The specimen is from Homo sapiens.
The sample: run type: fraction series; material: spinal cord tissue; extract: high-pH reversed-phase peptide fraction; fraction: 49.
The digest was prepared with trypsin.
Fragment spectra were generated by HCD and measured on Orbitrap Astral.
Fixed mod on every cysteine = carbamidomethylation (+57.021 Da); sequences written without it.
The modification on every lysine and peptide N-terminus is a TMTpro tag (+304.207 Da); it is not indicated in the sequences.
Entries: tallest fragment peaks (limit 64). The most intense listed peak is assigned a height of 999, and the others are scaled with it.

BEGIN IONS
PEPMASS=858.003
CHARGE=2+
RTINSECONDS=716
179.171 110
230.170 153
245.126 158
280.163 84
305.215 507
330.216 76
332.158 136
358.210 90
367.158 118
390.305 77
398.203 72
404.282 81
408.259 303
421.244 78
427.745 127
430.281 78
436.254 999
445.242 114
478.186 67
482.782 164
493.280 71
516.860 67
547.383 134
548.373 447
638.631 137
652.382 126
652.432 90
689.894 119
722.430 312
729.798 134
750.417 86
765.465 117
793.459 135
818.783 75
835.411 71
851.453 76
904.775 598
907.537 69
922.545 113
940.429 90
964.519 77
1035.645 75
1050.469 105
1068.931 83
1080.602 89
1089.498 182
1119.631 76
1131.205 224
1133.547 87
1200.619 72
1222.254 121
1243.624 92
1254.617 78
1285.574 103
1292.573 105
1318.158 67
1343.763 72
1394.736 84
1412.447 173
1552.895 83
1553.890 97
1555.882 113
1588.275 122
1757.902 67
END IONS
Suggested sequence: MPFLSISSPK
P(correct): 0.99
Lower-ranked matches: none
Mods: only the fixed ones; Elemental formula: C67[13C]14H133N13[15N]4O20S; Monoisotopic mass: 1713.9985 Da; Protein: Neuroblast differentiation-associated protein AHNAK (AHNAK, Q09666)
Peaks accounted for:
tag ion 305.215
PFL internal 358.210
a1 408.259
b1 436.254
PFLS internal 445.242
y2 548.373
a3 652.382
y4 722.430
a4 765.465
b4 793.459
y6 922.545
y7 1035.645
b7 1080.602